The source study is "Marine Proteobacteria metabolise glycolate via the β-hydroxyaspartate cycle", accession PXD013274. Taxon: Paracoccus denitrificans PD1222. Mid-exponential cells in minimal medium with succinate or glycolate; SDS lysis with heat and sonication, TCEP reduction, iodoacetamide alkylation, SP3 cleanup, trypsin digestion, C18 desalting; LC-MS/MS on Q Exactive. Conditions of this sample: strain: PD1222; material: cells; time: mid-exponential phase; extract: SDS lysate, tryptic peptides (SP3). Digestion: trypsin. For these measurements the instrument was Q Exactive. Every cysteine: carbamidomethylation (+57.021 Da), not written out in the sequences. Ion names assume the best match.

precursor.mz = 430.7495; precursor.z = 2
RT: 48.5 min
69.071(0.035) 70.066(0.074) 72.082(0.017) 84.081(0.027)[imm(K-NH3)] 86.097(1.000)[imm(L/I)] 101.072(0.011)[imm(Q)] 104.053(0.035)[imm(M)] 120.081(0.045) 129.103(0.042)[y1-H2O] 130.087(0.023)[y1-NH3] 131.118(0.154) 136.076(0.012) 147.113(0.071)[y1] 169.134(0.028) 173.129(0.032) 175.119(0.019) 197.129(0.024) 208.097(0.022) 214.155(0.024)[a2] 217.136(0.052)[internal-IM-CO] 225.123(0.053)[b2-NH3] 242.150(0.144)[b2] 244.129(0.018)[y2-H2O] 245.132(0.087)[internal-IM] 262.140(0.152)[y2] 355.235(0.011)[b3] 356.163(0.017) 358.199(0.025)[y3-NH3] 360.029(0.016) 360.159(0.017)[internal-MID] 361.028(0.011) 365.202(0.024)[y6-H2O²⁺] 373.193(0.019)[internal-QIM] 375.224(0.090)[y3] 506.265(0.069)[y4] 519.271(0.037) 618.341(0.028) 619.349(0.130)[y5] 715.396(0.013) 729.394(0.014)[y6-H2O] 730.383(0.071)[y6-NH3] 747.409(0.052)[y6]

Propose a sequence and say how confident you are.
IQIMIDK (99%)

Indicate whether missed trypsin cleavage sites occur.
None present.

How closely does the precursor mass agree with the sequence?
Referenced to the computed m/z of 430.7491, the error is +0.8 ppm.

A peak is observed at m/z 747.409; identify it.
The ion observed at m/z 747.409 is y6. It represents the last 6 residues (QIMIDK), charge 1+.